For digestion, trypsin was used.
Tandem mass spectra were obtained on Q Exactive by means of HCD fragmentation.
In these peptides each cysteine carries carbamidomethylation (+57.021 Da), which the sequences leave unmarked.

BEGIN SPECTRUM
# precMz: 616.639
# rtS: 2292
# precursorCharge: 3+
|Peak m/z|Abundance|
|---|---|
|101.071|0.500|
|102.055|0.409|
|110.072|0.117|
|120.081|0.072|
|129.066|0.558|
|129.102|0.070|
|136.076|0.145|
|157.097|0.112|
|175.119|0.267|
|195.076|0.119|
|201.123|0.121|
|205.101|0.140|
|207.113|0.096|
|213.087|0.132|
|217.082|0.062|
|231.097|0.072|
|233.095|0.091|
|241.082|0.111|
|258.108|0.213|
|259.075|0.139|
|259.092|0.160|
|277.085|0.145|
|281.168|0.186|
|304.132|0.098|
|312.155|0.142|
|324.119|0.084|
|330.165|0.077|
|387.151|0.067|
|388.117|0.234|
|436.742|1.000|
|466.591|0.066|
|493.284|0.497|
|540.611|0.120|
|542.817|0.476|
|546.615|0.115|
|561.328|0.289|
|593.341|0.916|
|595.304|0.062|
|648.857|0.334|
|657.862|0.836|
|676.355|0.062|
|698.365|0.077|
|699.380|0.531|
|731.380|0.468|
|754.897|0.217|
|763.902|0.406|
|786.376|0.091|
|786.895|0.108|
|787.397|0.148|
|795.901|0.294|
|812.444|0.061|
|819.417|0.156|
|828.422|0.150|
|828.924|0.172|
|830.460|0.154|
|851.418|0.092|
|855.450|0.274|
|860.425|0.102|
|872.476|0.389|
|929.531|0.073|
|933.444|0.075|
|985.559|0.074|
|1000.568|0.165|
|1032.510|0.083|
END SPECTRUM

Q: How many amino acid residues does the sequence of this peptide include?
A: Residue count: 16.

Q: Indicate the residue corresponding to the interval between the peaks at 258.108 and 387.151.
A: The two peaks differ by 129.043; this matches glutamate (E), residue mass 129.043.

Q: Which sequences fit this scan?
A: GAEEM(+15.99)ETVIPVDVMRR [0.99]

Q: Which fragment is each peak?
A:
y7^2	436.742
y10^2	593.341
y11^2	657.862
b2	129.066
y12-CH4SO^2	699.380
a2	101.071
y8^2	493.284
y9^2	542.817
y12^2	731.380
immonium E	102.055
y13-CH4SO^2	763.902
y7	872.476
y11-H2O^2	648.857
y13^2	795.901
y4	561.328
y7-NH3	855.450
y1	175.119
b3	258.108
y4^2	281.168
y14-CH4SO^2+i	828.924
int EE	259.092
y14-CH4SO^2	828.422
y13-H2O^2+i	787.397
int EM(+15.99)	277.085
int PVD	312.155
int EM(+15.99)-H2O	259.075
int ET-H2O	213.087
int TV	201.123
int EE-H2O	241.082
y13-H2O^2	786.895
y14^2	860.425
y14-H2O^2	851.418
int PVDVMR	698.365
y5-NH3^2	330.165
y8	985.559
int ET	231.097
b4	387.151
y5	676.355
p-CH4SO^3	595.304

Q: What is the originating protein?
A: Parkinson disease protein 7 (PARK7, Q99497), residues 13 to 28.

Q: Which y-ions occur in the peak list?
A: y1, y4, y5, y7, y8, y9, y10, y11, y12, y13 and y14.

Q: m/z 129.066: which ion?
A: Ion b2 is the peak at m/z 129.066: the first 2 residues (GA), charge 1+.

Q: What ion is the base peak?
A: You are looking at y7^2 at m/z 436.742, which corresponds to the last 7 residues (PVDVMRR), charge 2+.